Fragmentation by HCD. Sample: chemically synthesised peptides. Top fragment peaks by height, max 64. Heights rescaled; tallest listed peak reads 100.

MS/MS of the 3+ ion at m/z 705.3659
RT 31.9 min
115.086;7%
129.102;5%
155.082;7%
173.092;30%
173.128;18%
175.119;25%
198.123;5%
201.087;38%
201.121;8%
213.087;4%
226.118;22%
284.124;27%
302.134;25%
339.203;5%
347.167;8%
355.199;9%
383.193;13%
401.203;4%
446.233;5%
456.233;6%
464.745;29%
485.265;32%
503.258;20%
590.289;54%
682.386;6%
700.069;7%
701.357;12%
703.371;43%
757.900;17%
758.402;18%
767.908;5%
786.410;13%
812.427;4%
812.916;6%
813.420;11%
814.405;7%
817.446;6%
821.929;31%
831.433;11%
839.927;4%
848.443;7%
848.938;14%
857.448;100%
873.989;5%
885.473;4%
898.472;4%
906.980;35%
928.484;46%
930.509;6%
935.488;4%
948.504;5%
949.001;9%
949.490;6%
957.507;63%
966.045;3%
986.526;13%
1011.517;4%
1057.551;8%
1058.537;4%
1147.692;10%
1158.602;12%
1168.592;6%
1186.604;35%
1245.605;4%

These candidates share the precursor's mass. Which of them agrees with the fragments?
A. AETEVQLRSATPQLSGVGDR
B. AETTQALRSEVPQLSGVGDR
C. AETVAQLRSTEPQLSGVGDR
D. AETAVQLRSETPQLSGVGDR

AETVAQLRSTEPQLSGVGDR, listed as C. b and y ions matched in the spectrum: 14 for A, 14 for B, 20 for C and 18 for D.

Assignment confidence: 0.99
Interpreted peaks: 173.092 [a2+] | 175.119 [y1+] | 198.123 [int. PQ-CO] | 201.087 [b2+] | 226.118 [int. PQ] | 284.124 [b3-H2O+] | 302.134 [b3+] | 339.203 [int. PQL] | 347.167 [y3+] | 383.193 [b4-H2O+] | 401.203 [b4+] | 446.233 [y4+] | 456.233 [y9-NH3++] | 464.745 [y9++] | 503.258 [y5+] | 590.289 [y6+] | 701.357 [y13++] | 703.371 [y7+] | 757.900 [y14++] | 758.402 [y14++ isotope] | 812.916 [y15-H2O++] | 813.420 [y8-H2O+] | 814.405 [y8-NH3+] | 821.929 [y15++] | 831.433 [y8+] | 848.443 [y16-H2O++] | 848.938 [y16-NH3++] | 857.448 [y16++] | 898.472 [y17-NH3++] | 906.980 [y17++] | 928.484 [y9+] | 948.504 [y18-H2O++] | 949.001 [y18-H2O++ isotope] | 957.507 [y18++] | 1057.551 [precursor++] | 1168.592 [b11-H2O+] | 1186.604 [b11+] | 1245.605 [y12+]